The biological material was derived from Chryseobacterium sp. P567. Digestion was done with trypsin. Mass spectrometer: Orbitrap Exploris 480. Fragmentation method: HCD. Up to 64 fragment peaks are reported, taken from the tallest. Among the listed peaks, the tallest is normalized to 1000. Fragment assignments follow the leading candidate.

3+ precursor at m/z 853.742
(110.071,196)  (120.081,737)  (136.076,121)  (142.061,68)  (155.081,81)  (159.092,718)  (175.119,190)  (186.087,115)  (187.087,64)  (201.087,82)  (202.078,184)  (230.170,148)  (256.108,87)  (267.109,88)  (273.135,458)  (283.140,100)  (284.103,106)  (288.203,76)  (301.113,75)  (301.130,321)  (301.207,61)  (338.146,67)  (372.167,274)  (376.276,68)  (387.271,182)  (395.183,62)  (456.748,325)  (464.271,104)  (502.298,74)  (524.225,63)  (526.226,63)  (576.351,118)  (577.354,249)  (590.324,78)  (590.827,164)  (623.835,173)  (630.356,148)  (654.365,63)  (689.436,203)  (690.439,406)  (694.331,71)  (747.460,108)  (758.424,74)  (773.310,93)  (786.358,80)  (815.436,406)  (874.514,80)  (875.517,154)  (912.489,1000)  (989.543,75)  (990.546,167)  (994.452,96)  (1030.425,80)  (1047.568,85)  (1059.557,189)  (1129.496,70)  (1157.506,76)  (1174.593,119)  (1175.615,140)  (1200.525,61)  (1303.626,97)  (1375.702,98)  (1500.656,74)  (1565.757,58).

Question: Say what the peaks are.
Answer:
- y1+ +R, 175.119
- y2+ +L, 288.203
- y3+ +V, 387.271
- y4+ +D, 502.298
- y5+ +Q, 630.356
- y7+ +GQ, 815.436
- y8+ +P, 912.489
- y8++, 456.748
- y9+ +F, 1059.557
- y10+ +D, 1174.593
- y11+ +E, 1303.626
- y13+ +YV, 1565.757
- b2+ +NW, 301.130
- b3+ +A, 372.167
- b8+, 994.452
- b9+ +Y, 1157.506
- b12+ +VED, 1500.656
- b2-NH3+, 284.103
- a2+, 273.135
- PG internal, 155.081
- GQ internal, 186.087
- HE internal, 267.109
- PGQ internal, 283.140
- AHE internal, 338.146
- WAH internal, 395.183
- WAHE internal, 524.225
- PGQQD internal, 526.226
- imm(H), 110.071
- imm(F), 120.081
- imm(Y), 136.076
- imm(W), 159.092

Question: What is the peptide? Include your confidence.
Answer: NWAVWAHEYVEDFPGQQDVLR
Conf.: 99%

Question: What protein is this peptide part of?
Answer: Methionine--tRNA ligase (metG, A0AAD0YSA4, Chryseobacterium indologenes), residues 339 to 359; it is shared, with other genes numbering 1.